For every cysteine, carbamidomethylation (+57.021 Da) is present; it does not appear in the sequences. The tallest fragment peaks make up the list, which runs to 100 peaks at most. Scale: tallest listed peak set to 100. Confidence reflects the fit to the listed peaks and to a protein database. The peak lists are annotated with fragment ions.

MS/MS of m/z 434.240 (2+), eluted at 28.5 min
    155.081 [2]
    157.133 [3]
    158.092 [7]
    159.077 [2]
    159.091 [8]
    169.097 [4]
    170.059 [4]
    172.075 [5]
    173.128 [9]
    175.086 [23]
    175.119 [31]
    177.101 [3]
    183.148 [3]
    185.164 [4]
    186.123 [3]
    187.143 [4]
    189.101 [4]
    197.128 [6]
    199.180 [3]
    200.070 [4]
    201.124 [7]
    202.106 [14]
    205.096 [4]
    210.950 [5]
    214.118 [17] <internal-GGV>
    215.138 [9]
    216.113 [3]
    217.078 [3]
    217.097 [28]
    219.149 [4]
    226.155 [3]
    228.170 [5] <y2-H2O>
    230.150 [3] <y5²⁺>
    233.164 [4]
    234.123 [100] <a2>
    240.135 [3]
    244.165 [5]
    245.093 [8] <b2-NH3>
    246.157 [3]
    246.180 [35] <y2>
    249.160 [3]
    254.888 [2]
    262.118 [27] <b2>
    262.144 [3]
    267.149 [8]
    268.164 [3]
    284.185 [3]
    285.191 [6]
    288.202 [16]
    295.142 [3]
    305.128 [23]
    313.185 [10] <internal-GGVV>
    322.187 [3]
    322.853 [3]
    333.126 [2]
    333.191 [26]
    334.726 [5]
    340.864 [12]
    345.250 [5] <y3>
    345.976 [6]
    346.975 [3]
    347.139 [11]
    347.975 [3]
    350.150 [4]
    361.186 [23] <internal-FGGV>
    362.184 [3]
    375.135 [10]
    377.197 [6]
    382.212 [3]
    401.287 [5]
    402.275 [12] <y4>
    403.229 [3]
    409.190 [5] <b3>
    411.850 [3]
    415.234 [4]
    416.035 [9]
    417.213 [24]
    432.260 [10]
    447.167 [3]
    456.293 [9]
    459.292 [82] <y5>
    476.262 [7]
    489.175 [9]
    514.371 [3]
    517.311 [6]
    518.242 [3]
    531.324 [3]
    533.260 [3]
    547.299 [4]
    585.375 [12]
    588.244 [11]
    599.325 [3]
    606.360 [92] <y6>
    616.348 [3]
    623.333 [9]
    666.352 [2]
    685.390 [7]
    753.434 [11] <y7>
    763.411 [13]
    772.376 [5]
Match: NFFGGVVK - 0.99
Molecular formula: C42H62N10O10
Bonds covered: 6 of 7
Observed mass: 866.465 Da
Residues the ladder does not order: V7-K8

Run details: Organism of origin: Nicotiana benthamiana. Sample conditions: material: leaf; treatment: AZD-8055 (TOR inhibitor); dose: 10 µM. The digesting enzyme was trypsin. The spectra come from Q Exactive, and fragmentation was by HCD.